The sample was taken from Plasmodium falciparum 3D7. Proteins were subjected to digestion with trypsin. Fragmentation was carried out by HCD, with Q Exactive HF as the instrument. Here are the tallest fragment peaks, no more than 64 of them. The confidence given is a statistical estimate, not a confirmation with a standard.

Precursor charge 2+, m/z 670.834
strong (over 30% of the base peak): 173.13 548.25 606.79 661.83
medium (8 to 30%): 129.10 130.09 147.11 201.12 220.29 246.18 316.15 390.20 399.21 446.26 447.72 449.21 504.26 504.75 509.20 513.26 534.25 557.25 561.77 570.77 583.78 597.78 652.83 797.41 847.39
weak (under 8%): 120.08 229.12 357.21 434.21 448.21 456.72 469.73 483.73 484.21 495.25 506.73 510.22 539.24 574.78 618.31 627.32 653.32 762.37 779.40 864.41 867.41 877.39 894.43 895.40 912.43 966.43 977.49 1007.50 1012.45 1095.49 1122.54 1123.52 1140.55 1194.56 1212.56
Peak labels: nothing assigned
Interpretation: no confident match